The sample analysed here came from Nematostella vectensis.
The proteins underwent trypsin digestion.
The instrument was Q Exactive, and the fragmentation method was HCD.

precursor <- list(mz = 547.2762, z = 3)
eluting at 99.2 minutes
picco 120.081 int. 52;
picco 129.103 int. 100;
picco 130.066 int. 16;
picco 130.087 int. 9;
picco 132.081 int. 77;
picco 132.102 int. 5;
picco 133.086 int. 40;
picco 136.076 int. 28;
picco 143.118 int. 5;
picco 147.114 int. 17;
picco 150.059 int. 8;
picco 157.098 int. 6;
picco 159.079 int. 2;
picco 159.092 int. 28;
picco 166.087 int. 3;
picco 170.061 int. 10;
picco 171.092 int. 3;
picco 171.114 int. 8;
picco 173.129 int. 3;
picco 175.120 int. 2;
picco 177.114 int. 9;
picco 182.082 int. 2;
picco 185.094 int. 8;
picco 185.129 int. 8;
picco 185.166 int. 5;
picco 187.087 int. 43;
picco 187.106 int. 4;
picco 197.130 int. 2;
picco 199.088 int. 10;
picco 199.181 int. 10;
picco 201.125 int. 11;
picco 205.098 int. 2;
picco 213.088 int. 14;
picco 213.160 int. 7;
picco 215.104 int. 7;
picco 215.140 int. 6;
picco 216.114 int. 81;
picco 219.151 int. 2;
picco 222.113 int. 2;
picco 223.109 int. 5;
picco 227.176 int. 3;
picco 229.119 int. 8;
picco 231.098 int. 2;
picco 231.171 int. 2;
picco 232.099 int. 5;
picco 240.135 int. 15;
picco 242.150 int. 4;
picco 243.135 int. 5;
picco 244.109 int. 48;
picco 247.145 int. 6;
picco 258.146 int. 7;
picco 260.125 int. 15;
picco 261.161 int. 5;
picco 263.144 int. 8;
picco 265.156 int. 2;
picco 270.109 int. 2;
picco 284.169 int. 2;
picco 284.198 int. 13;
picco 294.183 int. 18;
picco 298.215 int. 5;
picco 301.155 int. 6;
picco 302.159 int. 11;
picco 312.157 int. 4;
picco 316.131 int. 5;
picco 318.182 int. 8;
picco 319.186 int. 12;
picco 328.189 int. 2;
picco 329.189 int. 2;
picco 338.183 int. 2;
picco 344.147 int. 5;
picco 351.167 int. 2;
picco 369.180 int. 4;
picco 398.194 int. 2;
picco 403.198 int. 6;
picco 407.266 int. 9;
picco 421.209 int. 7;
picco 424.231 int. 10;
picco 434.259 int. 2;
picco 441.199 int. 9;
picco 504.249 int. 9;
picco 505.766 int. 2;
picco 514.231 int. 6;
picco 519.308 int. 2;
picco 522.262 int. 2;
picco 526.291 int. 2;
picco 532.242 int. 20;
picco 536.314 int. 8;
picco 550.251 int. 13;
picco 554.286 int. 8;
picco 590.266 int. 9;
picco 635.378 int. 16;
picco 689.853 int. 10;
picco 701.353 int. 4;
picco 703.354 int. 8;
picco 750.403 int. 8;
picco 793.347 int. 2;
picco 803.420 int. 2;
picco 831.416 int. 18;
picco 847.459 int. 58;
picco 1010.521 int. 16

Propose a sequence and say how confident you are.
GWEEKYPDVELFK
Confidence: almost certain
Not ruled out: none found

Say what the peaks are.
147.114 = y1, 294.183 = y2, 407.266 = y3, 536.314 = y4, 635.378 = y5, 750.403 = y6, 847.459 = y7, 424.231 = y7^2, 1010.521 = y8, 505.766 = y8^2, 244.109 = b2, 793.347 = b6, 129.103 = y1-18, 130.087 = y1-17, 689.853 = y11-18^2, 216.114 = a2, 312.157 = internal PDV, 344.147 = internal DVE, 403.198 = internal EKY-18, 421.209 = internal EKY, 441.199 = internal PDVE, 504.249 = internal KYPD, 550.251 = internal EEKY, 554.286 = internal PDVEL, 701.353 = internal PDVELF, 120.081 = imm. F, 136.076 = imm. Y, 159.092 = imm. W

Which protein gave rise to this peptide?
3-hydroxyacyl-CoA dehydrogenase (NEMVEDRAFT_v1g200530, A7RQC1), residues 292 to 304.

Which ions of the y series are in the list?
y1, y2, y3, y4, y5, y6, y7 and y8.

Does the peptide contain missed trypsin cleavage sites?
Yes, 1: after K5.